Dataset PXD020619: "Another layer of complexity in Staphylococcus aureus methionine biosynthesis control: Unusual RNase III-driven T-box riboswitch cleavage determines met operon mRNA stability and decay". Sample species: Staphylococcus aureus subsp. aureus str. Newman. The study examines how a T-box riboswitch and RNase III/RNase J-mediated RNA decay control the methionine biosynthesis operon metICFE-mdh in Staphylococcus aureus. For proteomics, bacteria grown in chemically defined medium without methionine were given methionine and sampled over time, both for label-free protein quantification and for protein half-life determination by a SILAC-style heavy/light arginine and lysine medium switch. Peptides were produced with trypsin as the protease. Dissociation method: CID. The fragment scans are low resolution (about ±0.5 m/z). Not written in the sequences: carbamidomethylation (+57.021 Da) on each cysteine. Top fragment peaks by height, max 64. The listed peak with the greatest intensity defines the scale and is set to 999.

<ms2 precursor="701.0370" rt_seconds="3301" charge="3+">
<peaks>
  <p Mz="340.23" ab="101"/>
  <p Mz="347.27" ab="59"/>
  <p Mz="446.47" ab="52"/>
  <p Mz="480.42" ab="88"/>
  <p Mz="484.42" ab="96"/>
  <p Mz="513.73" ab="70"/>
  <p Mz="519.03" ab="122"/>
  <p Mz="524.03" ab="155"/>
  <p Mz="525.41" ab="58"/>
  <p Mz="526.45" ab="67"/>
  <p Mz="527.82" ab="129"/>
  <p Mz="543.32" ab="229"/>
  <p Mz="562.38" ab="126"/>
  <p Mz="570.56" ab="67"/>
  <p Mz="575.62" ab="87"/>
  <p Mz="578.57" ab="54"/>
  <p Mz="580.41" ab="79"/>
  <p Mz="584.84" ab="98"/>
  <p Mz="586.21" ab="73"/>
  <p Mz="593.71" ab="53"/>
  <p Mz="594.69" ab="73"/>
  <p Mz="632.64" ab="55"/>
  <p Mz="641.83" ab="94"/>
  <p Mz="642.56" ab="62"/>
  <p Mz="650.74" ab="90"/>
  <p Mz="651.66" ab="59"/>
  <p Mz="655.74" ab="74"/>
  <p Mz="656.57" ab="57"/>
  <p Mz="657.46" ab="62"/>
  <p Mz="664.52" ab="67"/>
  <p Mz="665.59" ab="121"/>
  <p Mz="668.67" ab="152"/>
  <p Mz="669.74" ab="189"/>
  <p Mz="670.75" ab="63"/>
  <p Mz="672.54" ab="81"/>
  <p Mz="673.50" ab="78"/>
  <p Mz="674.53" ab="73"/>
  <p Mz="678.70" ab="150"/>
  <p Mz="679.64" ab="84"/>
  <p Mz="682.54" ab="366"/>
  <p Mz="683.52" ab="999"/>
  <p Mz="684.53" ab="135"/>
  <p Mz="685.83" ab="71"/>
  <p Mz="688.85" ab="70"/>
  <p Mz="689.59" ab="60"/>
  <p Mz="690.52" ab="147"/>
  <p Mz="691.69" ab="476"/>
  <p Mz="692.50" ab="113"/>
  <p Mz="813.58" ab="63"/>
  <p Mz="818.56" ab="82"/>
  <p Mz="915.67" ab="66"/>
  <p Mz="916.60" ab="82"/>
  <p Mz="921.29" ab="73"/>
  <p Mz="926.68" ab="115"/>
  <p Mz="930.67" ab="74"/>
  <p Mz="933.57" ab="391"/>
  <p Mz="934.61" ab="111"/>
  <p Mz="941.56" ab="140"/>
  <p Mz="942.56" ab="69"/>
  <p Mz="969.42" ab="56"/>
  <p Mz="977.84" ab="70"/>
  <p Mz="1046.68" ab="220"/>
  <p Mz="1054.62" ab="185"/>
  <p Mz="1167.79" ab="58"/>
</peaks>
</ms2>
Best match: LKPNTDSNALIDQQDTSIK (highly likely, 90%)
Modified residues: none
Theoretical neutral mass: 2100.0699 Da
Error: +9.2 ppm
Matched intensity: 23%
Bonds covered: 7 of 18
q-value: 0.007
Fragment assignments: y3 (347.27) | b10-H2O²⁺ (519.03) | b10²⁺ (527.82) | b11-H2O²⁺ (575.62) | b12²⁺ (641.83) | y6 (691.69) | y6+i (692.50) | b15-H2O²⁺ (818.56) | y8-H2O (916.60) | y17²⁺ (930.67) | b9 (941.56) | b9+i (942.56) | b10 (1054.62) | b11 (1167.79)